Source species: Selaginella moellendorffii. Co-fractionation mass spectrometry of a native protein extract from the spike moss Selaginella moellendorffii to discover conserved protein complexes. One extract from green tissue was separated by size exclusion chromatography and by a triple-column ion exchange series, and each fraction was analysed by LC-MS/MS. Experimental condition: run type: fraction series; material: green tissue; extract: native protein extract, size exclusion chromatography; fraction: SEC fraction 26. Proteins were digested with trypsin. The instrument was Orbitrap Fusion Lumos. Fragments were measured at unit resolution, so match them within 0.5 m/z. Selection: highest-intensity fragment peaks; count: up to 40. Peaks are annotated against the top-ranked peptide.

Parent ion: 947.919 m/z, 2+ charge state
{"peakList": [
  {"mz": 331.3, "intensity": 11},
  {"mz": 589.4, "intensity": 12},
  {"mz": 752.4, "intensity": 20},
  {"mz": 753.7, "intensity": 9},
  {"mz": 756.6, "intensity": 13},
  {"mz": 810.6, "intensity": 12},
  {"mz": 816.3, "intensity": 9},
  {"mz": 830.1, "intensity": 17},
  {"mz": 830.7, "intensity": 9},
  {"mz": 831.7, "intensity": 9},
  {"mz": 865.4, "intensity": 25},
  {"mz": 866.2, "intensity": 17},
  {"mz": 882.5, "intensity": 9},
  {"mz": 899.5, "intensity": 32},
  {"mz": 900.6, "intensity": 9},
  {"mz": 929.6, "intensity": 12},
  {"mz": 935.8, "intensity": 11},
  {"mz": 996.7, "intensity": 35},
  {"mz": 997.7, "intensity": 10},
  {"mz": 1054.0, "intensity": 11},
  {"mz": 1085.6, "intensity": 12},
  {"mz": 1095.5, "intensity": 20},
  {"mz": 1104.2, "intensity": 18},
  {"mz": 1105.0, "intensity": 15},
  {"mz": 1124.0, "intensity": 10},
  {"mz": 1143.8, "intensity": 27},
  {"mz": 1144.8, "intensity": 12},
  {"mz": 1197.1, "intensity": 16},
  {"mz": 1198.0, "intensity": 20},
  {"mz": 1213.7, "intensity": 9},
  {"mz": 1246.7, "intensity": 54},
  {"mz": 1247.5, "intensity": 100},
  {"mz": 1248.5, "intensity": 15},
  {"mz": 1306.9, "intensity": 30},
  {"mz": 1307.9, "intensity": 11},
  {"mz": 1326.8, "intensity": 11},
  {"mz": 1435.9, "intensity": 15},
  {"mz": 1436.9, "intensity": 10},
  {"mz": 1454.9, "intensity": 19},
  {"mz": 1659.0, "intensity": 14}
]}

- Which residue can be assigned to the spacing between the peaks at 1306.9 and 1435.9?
  The step is 129.0; glutamate (E) has residue mass 129.0 and matches it.

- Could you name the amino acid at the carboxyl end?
  F = phenylalanine.

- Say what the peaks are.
  y_7 810.6
y_9 996.7
y_10 1143.8
y_11 1306.9
y_12 1435.9
b_5 589.4
b_6 752.4
b_7 899.5
b_9 1085.6
b_10 1213.7
b_11 1326.8
b_12 1454.9
b_14 1659.0
b_7-NH3 882.5
b_7 M+1 900.6
y_9 M+1 997.7
y_10 M+1 1144.8
y_11 M+1 1307.9
y_12 M+1 1436.9

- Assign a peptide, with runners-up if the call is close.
  NDMVEYFGEQLQGFAF
Match confidence: 0.99